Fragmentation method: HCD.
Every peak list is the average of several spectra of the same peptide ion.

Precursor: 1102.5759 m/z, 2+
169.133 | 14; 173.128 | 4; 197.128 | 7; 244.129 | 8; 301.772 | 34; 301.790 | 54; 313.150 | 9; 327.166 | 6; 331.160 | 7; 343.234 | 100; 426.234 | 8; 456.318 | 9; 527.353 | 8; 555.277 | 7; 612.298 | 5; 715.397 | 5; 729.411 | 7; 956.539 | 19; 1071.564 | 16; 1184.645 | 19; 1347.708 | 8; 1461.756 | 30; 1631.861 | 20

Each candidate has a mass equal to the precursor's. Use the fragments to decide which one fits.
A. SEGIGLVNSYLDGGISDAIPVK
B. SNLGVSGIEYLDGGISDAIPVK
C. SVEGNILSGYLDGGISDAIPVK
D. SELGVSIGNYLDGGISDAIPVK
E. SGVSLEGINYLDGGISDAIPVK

E. b and y ions with a match: 8 for A, 8 for B, 8 for C, 10 for D and 12 for E.

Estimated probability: 0.99
Peak identities: 343.23 -> y3 | 1461.76 -> y14 | 1631.86 -> y16 | 1184.65 -> y12 | 956.54 -> y10 | 1071.56 -> y11 | 169.13 -> int(PV-CO) | 456.32 -> y4 | 313.15 -> b4-H2O | 527.35 -> y5 | 1347.71 -> y13 | 244.13 -> b3 | 426.23 -> b5-H2O | 331.16 -> b4 | 197.13 -> int(PV) | 555.28 -> b6-H2O | 729.41 -> y7 | 612.30 -> b7-H2O